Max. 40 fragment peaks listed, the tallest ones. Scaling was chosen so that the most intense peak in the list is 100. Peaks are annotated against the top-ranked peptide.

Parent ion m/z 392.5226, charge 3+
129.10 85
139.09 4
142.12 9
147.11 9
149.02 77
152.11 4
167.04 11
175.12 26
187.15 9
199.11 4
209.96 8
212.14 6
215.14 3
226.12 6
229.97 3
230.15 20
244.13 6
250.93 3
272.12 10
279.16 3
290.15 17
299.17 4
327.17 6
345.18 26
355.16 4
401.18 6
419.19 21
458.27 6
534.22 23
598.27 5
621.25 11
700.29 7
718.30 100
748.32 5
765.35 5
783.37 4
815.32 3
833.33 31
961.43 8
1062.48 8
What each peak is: 175.12 y1, 187.15 a2, 212.14 int TK-H2O, 215.14 b2, 230.15 int TK, 244.13 int KD, 290.15 y2, 327.17 int TKD-H2O, 345.18 int TKD, 401.18 y3-H2O, 419.19 y3, 458.27 b4, 534.22 y4, 621.25 y5, 700.29 y6-H2O, 718.30 y6, 815.32 y7-H2O, 833.33 y7, 961.43 y8, 1062.48 y9
Likeliest peptide: LTKDPSDEDR [very high, 99%]
Modified residues: none; Protein's organism: Bacillus subtilis; Measured neutral mass: 1174.546 Da; Stretches of unproven order: none

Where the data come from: Taxon: Bacillus subtilis subsp. subtilis str. 168. Protease used: trypsin. Analysis was carried out on Q Exactive.